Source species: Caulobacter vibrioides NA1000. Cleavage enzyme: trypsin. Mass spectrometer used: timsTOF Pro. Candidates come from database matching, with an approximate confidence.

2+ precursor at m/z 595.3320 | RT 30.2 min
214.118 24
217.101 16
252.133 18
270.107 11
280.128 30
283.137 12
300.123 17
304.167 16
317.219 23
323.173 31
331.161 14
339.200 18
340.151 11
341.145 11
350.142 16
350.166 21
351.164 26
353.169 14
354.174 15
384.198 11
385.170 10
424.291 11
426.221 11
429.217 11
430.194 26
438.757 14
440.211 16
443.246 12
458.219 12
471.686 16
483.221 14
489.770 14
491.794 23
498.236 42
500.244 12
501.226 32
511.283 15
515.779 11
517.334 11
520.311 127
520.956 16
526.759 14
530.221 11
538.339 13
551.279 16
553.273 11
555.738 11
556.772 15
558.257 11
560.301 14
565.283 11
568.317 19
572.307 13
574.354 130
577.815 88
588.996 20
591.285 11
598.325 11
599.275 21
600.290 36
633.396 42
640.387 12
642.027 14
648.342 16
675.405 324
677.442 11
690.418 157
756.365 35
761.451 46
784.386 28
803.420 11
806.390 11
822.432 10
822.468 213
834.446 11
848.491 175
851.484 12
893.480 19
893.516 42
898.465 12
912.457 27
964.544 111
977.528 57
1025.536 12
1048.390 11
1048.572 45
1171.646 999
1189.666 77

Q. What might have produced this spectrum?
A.
- QPAAFTGTVGIK [0.99]

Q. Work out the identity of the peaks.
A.
y(7) 675.405
y(8) 822.468
y(6) 574.354
y(10) 964.544
y(9) 893.516
b(5)-NH3 498.236
b(8)-H2O 756.365
b(3)-NH3 280.128
b(10)-H2O 912.457
b(4)-NH3 351.164
y(3) 317.219
b(6)-NH3 599.275
b(11)-H2O 1025.536
y(5) 517.334

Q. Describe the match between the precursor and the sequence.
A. Against the calculated m/z of 595.3324, the error is -0.7 ppm.

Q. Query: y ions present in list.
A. y3, y5, y6, y7, y8, y9 and y10.

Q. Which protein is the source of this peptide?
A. Glutamyl-tRNA(Gln) amidotransferase subunit A (gatA, B8GZJ5), residues 184 to 195.

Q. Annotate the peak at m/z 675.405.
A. m/z 675.405 is labelled y(7), which refers to the last 7 residues (TGTVGIK), charge 1+.